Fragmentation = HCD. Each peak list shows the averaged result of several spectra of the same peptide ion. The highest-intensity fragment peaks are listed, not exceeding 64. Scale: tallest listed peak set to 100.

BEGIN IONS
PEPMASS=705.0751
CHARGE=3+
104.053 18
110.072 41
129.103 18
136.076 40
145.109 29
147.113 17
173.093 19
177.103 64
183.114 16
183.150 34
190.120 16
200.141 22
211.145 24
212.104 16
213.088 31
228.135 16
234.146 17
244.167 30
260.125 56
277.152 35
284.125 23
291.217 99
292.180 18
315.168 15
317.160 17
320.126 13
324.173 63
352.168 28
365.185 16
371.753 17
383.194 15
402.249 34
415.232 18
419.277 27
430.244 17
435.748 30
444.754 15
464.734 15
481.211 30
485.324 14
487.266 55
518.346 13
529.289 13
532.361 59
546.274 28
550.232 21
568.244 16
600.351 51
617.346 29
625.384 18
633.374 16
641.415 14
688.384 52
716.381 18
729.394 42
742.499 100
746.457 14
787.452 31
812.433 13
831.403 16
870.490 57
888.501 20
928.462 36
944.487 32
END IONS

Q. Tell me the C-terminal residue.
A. Lysine, symbol K.

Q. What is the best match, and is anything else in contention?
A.
1) (itraq4)-GDLGIETNLSNLPILQK(itraq4) - 99%

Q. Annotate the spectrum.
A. 742.499 -> y(5), 291.217 -> y(1), 532.361 -> y(3), 487.266 -> b(4), 600.351 -> b(5), 729.394 -> b(6), 402.249 -> a(3), 944.487 -> b(8), 145.109 -> cleaved tag, 419.277 -> y(2), 430.244 -> b(3), 317.160 -> b(2), 371.753 -> y(5)(2+), 315.168 -> internal NLS, 812.433 -> b(7)-H2O

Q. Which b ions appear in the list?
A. b2, b3, b4, b5, b6 and b8.

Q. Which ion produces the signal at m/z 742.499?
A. The peak at m/z 742.499 belongs to y(5), i.e. the last 5 residues (PILQK), charge 1+.